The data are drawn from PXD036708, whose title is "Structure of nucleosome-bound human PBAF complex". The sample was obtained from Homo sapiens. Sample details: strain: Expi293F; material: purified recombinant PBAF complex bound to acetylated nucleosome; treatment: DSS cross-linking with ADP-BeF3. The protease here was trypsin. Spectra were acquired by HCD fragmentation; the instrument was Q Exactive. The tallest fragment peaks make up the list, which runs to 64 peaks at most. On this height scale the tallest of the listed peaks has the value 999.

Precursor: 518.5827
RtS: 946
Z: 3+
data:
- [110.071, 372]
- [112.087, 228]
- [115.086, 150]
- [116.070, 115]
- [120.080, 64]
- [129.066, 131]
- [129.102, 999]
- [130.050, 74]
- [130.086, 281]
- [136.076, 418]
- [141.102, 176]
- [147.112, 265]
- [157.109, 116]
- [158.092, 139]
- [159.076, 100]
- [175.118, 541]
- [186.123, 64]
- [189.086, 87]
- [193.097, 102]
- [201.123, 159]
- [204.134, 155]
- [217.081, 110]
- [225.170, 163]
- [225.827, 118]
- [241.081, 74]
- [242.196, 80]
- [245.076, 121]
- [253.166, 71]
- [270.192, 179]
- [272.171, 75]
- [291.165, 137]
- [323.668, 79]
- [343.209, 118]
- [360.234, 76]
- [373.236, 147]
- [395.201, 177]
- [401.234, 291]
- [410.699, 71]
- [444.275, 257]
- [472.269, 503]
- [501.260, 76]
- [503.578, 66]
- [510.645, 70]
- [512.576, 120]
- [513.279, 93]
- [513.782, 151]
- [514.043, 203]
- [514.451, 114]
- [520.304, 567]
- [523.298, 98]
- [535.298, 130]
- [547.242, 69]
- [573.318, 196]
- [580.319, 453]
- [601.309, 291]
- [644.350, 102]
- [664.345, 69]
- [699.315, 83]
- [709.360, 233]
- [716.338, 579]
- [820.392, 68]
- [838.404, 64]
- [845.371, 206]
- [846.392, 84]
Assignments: -
Proposed peptide: no peptide assigned
Neutral mass: 1552.726 Da